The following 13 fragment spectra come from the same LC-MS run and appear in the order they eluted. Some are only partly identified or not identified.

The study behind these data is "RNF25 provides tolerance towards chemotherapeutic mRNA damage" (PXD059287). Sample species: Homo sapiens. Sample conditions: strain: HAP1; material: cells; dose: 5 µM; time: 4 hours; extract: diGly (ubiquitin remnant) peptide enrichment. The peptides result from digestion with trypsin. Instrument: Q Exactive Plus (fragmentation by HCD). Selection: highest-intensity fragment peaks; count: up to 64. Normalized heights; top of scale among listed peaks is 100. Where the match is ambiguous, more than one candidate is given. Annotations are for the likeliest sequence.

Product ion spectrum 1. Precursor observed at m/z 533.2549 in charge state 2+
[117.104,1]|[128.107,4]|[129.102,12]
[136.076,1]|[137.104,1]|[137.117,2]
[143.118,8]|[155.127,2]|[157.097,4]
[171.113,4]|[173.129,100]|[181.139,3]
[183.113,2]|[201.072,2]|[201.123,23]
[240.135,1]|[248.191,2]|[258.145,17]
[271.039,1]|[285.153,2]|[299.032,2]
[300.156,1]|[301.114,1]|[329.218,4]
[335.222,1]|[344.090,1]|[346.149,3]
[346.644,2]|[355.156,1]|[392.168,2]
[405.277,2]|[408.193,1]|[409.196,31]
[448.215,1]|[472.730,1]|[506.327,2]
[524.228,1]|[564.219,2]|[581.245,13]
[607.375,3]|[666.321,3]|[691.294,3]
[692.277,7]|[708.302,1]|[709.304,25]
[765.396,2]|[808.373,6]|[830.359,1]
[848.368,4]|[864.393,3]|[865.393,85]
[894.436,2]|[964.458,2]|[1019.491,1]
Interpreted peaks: y1+ +R[+6.0201] = 181.14, y2+ +C[+125.0477] = 409.20, y3+ +D = 524.23, y4+ +G = 581.25, y5+ +Q = 709.30, y5++ = 355.16, y6+ +V = 808.37, y7+ +G = 865.39, y8+ +V = 964.46, b2+ +TV = 201.12, b3+ +G = 258.15, y2-NH3+ = 392.17, y4-NH3+ = 564.22, y5-H2O+ = 691.29, y5-NH3+ = 692.28, y5-H2O++ = 346.15, y5-NH3++ = 346.64, y7-NH3+ = 848.37, b2-H2O+ = 183.11, b3-H2O+ = 240.14, a2+ = 173.13, VG-CO internal = 129.10, VG internal = 157.10, GVQ internal = 285.15, QGD internal = 301.11, DC[+125.0477] internal = 344.09
Top candidate: TVGVQGDC[+125.0477]R[+6.0201], probability 90%
Precursor neutral mass: 1064.495 Da

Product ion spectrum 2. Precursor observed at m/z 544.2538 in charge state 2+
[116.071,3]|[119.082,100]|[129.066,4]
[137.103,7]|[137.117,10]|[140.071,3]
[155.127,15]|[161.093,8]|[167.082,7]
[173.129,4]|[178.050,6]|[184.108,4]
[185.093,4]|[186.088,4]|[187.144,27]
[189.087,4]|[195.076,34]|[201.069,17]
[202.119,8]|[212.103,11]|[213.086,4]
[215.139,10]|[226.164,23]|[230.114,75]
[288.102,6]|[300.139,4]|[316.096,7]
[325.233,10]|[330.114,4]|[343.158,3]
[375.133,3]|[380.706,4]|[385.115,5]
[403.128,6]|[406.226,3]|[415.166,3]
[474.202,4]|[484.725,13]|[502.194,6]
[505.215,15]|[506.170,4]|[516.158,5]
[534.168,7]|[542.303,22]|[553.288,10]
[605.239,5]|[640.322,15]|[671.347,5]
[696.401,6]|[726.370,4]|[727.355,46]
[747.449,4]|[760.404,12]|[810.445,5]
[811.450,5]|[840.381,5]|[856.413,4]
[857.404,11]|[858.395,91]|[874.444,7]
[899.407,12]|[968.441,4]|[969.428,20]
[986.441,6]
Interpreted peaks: y1+ +K[+8.0142] = 155.13, y2+ +A = 226.16, y3+ +V = 325.23, y4+ +C[+125.0477] = 553.29, y5+ +S = 640.32, y6+ +S = 727.36, y7+ +M = 858.40, b2+ +TQ = 230.11, y1-H2O+ = 137.12, y7-H2O+ = 840.38, y8-H2O+ = 968.44, y8-NH3+ = 969.43, y8-H2O++ = 484.73, b2-H2O+ = 212.10, b2-NH3+ = 213.09, a2+ = 202.12, SC[+125.0477]-CO internal = 288.10, SC[+125.0477] internal = 316.10, SSC[+125.0477]-H2O internal = 385.12, SSC[+125.0477] internal = 403.13, SC[+125.0477]V internal = 415.17, SSC[+125.0477]V internal = 502.19, MSSC[+125.0477] internal = 534.17
Top candidate: TQMSSC[+125.0477]VAK[+8.0142], probability 90%
Precursor neutral mass: 1086.493 Da

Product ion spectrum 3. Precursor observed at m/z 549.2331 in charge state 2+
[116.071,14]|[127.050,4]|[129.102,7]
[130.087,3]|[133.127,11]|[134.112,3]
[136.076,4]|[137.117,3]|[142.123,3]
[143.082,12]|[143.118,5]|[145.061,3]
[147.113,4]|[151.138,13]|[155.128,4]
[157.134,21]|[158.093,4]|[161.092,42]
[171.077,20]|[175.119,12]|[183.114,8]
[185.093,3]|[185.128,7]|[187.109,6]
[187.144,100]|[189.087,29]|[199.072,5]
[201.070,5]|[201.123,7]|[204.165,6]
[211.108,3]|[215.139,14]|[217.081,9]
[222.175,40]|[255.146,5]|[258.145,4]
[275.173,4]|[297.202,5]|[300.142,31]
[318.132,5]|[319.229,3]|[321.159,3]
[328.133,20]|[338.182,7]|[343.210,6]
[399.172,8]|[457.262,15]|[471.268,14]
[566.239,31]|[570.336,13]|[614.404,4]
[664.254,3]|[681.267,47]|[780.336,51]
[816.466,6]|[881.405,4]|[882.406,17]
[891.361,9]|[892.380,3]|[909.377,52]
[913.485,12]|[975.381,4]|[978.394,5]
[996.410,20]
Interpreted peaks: y1+ +R = 175.12, y2+ +Y = 338.18, y3+ +C[+125.0477] = 566.24, y4+ +N[+0.9840] = 681.27, y5+ +V = 780.34, y6+ +E = 909.38, y7+ +S = 996.41, b2+ +TS = 189.09, b3+ +E = 318.13, y1-NH3+ = 158.09, y2-NH3+ = 321.16, y6-H2O+ = 891.36, y7-H2O+ = 978.39, b2-H2O+ = 171.08, a2+ = 161.09, SE-H2O internal = 199.07, SE internal = 217.08, immonium Y = 136.08
Top candidate: TSEVN[+0.9840]C[+125.0477]YR, probability 90%
Precursor neutral mass: 1096.452 Da

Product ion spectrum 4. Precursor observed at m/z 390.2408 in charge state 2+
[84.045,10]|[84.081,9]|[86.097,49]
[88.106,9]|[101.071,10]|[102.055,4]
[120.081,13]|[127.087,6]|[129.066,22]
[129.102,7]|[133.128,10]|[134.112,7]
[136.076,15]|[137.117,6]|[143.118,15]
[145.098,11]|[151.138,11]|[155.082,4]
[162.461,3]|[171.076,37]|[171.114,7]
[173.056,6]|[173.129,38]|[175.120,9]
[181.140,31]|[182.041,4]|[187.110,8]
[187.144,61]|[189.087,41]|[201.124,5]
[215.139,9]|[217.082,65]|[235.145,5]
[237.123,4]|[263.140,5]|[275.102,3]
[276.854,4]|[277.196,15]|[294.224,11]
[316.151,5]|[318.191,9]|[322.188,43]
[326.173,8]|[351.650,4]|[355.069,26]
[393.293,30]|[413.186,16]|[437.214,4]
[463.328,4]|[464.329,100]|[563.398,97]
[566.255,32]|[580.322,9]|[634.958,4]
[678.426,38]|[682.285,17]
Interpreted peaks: y1+ +R[+6.0201] = 181.14, y2+ +L = 294.22, y3+ +V = 393.29, y4+ +A = 464.33, y5+ +V = 563.40, y6+ +D = 678.43, b2+ +TD = 217.08, b3+ +V = 316.15, y2-NH3+ = 277.20, a2+ = 189.09, VA-CO internal = 143.12, VA internal = 171.11, immonium L/I = 86.10
Top candidate: TDVAVLR[+6.0201], probability 99%
Modifications: a heavy SILAC label on R7
Explained intensity: 49%
Precursor neutral mass: 778.467 Da

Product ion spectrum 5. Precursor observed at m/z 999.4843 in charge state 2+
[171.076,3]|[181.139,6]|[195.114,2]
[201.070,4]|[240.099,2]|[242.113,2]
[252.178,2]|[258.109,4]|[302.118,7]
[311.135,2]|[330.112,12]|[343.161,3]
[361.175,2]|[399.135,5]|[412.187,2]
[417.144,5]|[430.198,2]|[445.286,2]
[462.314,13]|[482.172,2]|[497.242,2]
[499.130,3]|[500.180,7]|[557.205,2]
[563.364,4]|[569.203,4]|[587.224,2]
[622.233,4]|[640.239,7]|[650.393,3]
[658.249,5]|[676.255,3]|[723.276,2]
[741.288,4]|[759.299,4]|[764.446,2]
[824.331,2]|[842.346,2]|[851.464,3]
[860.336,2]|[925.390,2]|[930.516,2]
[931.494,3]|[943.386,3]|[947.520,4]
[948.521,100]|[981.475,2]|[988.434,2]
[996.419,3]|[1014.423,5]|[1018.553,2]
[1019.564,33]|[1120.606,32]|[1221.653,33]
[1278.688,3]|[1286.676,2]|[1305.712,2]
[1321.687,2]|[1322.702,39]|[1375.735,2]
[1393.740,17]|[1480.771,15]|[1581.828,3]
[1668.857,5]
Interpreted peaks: y1+ +R[+6.0201] = 181.14, y2+ +A = 252.18, y4+ +PI = 462.31, y5+ +T = 563.36, y6+ +S = 650.39, y8+ +SN = 851.46, y9+ +P = 948.52, y10+ +A = 1019.56, y11+ +T = 1120.61, y12+ +T = 1221.65, y13+ +T = 1322.70, y14+ +A = 1393.74, y15+ +S = 1480.77, y16+ +T = 1581.83, y17+ +S = 1668.86, b2+ +TC[+125.0477] = 330.11, b3+ +S = 417.14, b6+ +TSA = 676.26, y4-NH3+ = 445.29, y9-H2O+ = 930.52, y9-NH3+ = 931.49, y14-H2O+ = 1375.74, b3-H2O+ = 399.14, b4-H2O+ = 500.18, b6-H2O+ = 658.25, b7-H2O+ = 759.30, a2+ = 302.12, TSAT internal = 361.18
Top candidate: TC[+125.0477]STSATTTAPSNSTPIAR[+6.0201], probability 90%
Precursor neutral mass: 1996.954 Da

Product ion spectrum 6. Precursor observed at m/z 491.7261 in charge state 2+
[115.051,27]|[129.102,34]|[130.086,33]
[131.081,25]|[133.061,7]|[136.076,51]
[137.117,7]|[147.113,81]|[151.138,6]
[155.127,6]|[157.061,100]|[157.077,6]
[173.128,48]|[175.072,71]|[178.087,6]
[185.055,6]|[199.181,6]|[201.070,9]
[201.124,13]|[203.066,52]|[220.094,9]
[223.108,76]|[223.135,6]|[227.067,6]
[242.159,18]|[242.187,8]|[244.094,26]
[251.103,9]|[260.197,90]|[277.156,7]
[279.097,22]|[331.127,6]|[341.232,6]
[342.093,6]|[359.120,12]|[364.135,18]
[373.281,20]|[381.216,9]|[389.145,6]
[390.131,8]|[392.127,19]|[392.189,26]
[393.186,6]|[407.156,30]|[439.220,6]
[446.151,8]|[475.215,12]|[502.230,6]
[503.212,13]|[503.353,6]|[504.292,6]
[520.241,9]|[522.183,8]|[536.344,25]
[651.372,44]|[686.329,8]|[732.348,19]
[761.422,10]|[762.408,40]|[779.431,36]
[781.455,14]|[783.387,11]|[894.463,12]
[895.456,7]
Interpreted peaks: y1+ +K[+8.0142] = 155.13, y2+ +S = 242.16, y3+ +V = 341.23, y4+ +Y = 504.29, y5+ +C[+125.0477] = 732.35, b2+ +SY = 251.10, y1-H2O+ = 137.12, a2+ = 223.11, immonium Y = 136.08
Top candidate: SYC[+125.0477]YVSK[+8.0142], probability 80%
Precursor neutral mass: 981.438 Da

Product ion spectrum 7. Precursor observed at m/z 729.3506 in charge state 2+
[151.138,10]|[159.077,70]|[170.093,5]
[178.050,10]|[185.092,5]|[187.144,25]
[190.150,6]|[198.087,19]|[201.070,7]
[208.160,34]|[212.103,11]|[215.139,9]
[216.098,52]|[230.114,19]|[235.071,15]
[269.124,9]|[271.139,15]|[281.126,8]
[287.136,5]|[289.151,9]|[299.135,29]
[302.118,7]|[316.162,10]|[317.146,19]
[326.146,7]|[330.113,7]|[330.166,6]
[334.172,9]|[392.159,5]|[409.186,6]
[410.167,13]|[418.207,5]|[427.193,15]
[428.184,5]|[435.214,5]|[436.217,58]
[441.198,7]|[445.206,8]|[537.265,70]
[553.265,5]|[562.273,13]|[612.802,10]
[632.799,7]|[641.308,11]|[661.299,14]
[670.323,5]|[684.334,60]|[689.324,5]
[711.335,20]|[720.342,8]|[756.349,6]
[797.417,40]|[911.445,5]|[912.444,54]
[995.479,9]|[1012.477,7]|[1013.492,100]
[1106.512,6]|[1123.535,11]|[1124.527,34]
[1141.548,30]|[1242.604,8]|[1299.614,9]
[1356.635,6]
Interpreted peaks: y1+ +K[+4.0251] = 151.14, y2+ +G = 208.16, y3+ +C[+125.0477] = 436.22, y4+ +T = 537.27, y5+ +F = 684.33, y6+ +L = 797.42, y7+ +D = 912.44, y8+ +T = 1013.49, y9+ +Q = 1141.55, y10+ +T = 1242.60, y11+ +G = 1299.61, y12+ +G = 1356.64, b2+ +TG = 159.08, b3+ +G = 216.10, b4+ +T = 317.15, b5+ +Q = 445.21, y2-H2O+ = 190.15, y3-H2O+ = 418.21, y8-H2O+ = 995.48, y9-H2O+ = 1123.54, y9-NH3+ = 1124.53, y9-H2O++ = 562.27, y10-H2O++ = 612.80, y11-H2O++ = 641.31, b3-H2O+ = 198.09, b4-H2O+ = 299.14, b5-H2O+ = 427.19, b8-H2O+ = 756.35, a4+ = 289.15, parent-H2O++ = 720.34, TQ-H2O internal = 212.10, TQ internal = 230.11, GTQ-H2O internal = 269.12, GTQ internal = 287.14, TC[+125.0477]-CO internal = 302.12, TC[+125.0477] internal = 330.11, TDL internal = 330.17
Top candidate: TGGTQTDLFTC[+125.0477]GK[+4.0251], probability 90%
Precursor neutral mass: 1456.687 Da

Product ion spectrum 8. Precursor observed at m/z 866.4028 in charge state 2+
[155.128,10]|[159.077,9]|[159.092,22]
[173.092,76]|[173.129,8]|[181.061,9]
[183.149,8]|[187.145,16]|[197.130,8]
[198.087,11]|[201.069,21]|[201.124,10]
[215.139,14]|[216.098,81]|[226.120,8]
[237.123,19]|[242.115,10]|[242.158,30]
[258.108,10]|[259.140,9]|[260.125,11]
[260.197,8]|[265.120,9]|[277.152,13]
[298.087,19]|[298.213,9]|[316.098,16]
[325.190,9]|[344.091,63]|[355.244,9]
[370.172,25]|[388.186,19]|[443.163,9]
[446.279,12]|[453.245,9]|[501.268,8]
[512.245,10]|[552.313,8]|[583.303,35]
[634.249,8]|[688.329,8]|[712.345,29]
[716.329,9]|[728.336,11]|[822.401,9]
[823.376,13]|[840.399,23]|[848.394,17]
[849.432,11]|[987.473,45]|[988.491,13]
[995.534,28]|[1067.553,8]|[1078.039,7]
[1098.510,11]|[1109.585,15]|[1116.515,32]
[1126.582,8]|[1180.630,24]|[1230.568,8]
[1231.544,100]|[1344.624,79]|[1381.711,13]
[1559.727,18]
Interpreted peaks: y1+ +K[+8.0142] = 155.13, y2+ +S = 242.16, y3+ +L = 355.24, y4+ +C[+125.0477] = 583.30, y5+ +E = 712.35, y6+ +Q = 840.40, y7+ +F = 987.47, y8+ +E = 1116.52, y9+ +D = 1231.54, y10+ +L = 1344.62, y12+ +SQ = 1559.73, b2+ +TA = 173.09, b3+ +S = 260.13, b4+ +Q = 388.19, b5+ +L = 501.27, y6-H2O+ = 822.40, y6-NH3+ = 823.38, y8-H2O+ = 1098.51, y11-NH3++ = 728.34, b3-H2O+ = 242.12, b4-H2O+ = 370.17, AS internal = 159.08, LS-CO internal = 173.13, SQ-H2O internal = 198.09, LS internal = 201.12, SQ internal = 216.10, QE internal = 258.11
Top candidate: TASQLDEFQEC[+125.0477]LSK[+8.0142], probability 90%
Precursor neutral mass: 1730.791 Da

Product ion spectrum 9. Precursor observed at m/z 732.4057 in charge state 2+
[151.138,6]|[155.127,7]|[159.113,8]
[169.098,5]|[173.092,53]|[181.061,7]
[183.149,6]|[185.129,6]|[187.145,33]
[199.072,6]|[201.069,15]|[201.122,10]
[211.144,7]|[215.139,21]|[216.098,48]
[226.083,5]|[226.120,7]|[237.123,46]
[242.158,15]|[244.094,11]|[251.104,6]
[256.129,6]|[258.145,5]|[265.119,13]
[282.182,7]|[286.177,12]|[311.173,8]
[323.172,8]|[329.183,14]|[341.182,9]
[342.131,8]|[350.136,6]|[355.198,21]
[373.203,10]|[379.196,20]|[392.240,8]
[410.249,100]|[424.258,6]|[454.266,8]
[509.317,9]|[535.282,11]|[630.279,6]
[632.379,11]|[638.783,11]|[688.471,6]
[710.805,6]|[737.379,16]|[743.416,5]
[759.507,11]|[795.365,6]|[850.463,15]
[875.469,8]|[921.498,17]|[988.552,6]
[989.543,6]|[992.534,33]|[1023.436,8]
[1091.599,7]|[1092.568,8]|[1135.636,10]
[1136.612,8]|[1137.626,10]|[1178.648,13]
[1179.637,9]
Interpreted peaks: y1+ +K[+8.0142] = 155.13, y2+ +S = 242.16, y4+ +PA = 410.25, y5+ +V = 509.32, y6+ +C[+125.0477] = 737.38, y7+ +L = 850.46, y8+ +A = 921.50, y9+ +A = 992.53, y10+ +V = 1091.60, b2+ +TA = 173.09, b3+ +L = 286.18, y4-H2O+ = 392.24, b4-H2O+ = 355.20, b5-H2O+ = 454.27, PA internal = 169.10, AL internal = 185.13, LS internal = 201.12, PAS internal = 256.13, SVA internal = 258.15, SVAA internal = 329.18
Top candidate: TALSVAALC[+125.0477]VPASK[+8.0142], probability 90%
Precursor neutral mass: 1462.797 Da

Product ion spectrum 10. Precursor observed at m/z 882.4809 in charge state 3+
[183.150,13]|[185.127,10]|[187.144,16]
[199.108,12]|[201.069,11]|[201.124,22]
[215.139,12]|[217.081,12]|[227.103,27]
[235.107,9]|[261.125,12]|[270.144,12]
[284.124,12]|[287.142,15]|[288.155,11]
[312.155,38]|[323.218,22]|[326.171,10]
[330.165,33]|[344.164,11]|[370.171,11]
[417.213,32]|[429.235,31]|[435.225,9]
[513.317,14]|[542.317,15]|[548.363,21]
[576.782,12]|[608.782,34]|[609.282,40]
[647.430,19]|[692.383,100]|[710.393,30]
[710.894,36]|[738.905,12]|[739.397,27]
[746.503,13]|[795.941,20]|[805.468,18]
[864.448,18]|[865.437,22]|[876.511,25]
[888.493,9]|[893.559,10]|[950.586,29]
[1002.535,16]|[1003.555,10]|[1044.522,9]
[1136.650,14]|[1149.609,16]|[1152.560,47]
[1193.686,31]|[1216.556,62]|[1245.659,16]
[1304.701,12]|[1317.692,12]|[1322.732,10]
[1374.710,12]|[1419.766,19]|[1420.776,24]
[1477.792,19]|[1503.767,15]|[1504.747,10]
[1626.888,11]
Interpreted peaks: y3+ +PAK[+8.0142] = 323.22, y7+ = 692.38, y8+ +I = 805.47, y9+ +A = 876.51, y16+ = 1626.89, b2+ +DT = 217.08, b3+ +I = 330.17, b4+ +V = 429.24, b5+ +L = 542.32, b10+ = 1245.66, y21-H2O++ = 1149.61, b3-H2O+ = 312.16, b7-H2O+ = 865.44, b8-NH3+ = 1002.54, PSAN internal = 370.17
Top candidate: DTIVLLC[+125.0477]K[+8.0142]PEPELNAAIPSANPAK[+8.0142], probability 90%
Precursor neutral mass: 2644.421 Da

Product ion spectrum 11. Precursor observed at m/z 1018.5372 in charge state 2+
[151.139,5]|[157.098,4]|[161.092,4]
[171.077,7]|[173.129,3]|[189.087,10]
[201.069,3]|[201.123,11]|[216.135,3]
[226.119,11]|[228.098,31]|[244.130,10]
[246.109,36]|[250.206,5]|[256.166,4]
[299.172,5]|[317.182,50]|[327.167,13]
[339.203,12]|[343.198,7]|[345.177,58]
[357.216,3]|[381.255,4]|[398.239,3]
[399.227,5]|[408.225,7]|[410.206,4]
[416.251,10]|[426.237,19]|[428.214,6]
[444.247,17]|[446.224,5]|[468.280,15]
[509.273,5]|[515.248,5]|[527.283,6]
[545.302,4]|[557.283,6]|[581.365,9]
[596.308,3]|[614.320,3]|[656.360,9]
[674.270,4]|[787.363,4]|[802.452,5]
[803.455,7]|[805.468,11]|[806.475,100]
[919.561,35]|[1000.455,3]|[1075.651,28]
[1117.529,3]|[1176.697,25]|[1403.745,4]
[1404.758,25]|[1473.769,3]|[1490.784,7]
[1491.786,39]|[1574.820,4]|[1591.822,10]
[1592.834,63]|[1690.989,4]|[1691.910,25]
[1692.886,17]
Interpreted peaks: y1+ +K[+4.0251] = 151.14, y2+ +V = 250.21, y4+ +SM = 468.28, y5+ +L = 581.37, y7+ +PQ = 806.48, y8+ +L = 919.56, y10+ +GV = 1075.65, y11+ +T = 1176.70, y12+ +C[+125.0477] = 1404.76, y13+ +S = 1491.79, y14+ +T = 1592.83, y15+ +V = 1691.91, b2+ +TS = 189.09, b3+ +G = 246.11, b4+ +V = 345.18, b5+ +V = 444.25, b11+ = 1117.53, y13-H2O+ = 1473.77, y14-H2O+ = 1574.82, b2-H2O+ = 171.08, b3-H2O+ = 228.10, b4-H2O+ = 327.17, b5-H2O+ = 426.24, b6-H2O+ = 527.28, b7-H2O+ = 614.32, a2+ = 161.09, a4+ = 317.18, a5+ = 416.25, GV internal = 157.10, VT-CO internal = 173.13, VT internal = 201.12, PQ internal = 226.12, SGV internal = 244.13, GVV internal = 256.17, LPQ internal = 339.20, SGVV internal = 343.20, GVVT internal = 357.22
Top candidate: TSGVVTSC[+125.0477]TGVLPQLSMVK[+4.0251], probability 90%
Precursor neutral mass: 2035.060 Da

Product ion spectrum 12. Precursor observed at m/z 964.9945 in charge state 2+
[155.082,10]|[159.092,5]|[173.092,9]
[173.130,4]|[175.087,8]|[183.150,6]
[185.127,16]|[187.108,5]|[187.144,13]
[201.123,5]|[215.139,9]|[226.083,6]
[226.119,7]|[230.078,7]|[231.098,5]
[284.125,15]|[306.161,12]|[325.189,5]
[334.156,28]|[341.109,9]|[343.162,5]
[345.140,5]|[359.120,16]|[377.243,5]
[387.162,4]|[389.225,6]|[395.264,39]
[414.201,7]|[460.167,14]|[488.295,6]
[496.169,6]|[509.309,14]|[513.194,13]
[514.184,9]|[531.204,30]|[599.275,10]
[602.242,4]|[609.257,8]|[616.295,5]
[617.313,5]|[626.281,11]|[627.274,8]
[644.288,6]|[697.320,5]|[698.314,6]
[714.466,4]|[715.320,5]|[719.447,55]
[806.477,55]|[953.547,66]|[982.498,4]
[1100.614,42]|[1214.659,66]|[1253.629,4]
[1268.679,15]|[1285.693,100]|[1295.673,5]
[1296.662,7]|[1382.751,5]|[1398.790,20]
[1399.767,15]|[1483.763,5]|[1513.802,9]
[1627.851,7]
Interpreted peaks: y1+ +R[+10.0083] = 185.13, y3+ +PI = 395.26, y4+ +N = 509.31, y6+ +PL = 719.45, y7+ +S = 806.48, y8+ +F = 953.55, y9+ +F = 1100.61, y10+ +N = 1214.66, y11+ +A = 1285.69, y12+ +I = 1398.79, y13+ +D = 1513.80, y14+ +N = 1627.85, b2+ +AT = 173.09, b5+ +END = 531.20, b6+ +I = 644.29, b7+ +A = 715.32, y11-NH3+ = 1268.68, b2-H2O+ = 155.08, b3-H2O+ = 284.13, b5-H2O+ = 513.19, b5-NH3+ = 514.18, b6-H2O+ = 626.28, b7-H2O+ = 697.32, a6+ = 616.30, ND internal = 230.08, TE internal = 231.10, PLN internal = 325.19, END-H2O internal = 341.11, NDI internal = 343.16, TEN internal = 345.14, END internal = 359.12, NDIA internal = 414.20, TEND internal = 460.17
Top candidate: ATENDIANFFSPLNPIR[+10.0083], probability 99%
Modifications: a heavy SILAC label on R17
Explained intensity: 75%
Precursor neutral mass: 1927.974 Da

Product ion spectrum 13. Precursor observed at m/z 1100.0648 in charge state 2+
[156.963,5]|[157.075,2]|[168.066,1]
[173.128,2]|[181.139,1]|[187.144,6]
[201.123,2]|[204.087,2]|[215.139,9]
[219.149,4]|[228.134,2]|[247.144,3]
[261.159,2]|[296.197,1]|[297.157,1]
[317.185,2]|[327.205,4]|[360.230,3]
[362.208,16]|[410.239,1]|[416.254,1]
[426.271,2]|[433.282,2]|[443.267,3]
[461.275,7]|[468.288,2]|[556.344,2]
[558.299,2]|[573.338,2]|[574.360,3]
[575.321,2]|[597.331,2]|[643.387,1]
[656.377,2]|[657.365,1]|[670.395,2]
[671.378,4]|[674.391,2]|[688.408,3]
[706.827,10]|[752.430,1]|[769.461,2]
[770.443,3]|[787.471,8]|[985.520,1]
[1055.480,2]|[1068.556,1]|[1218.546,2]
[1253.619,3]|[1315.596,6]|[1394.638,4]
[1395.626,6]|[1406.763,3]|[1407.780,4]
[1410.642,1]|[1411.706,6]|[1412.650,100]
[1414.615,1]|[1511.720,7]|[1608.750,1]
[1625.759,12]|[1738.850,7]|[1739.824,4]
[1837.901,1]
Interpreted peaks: y1+ +R[+6.0201] = 181.14, y4+ +SLS = 468.29, y5+ +E = 597.33, y8+ +C[+125.0477]TE = 1055.48, y9+ +Y = 1218.55, y10+ +P = 1315.60, y11+ +P = 1412.65, y11++ = 706.83, y12+ +V = 1511.72, y13+ +N = 1625.76, y14+ +L = 1738.85, y15+ +V = 1837.90, b2+ +TL = 215.14, b3+ +F = 362.21, b4+ +V = 461.28, b5+ +L = 574.36, b6+ +N = 688.41, b7+ +V = 787.47, y11-H2O+ = 1394.64, y11-NH3+ = 1395.63, b4-H2O+ = 443.27, b6-H2O+ = 670.40, b6-NH3+ = 671.38, b7-H2O+ = 769.46, b7-NH3+ = 770.44, a2+ = 187.14, a4+ = 433.28, SL-CO internal = 173.13, SL internal = 201.12, FV-CO internal = 219.15, LN internal = 228.13, FV internal = 247.14, LF internal = 261.16, VLN internal = 327.21, LFV internal = 360.23, VLNV internal = 426.27
Top candidate: TLFVLNVPPYC[+125.0477]TEESLSR[+6.0201], probability 90%
Precursor neutral mass: 2198.115 Da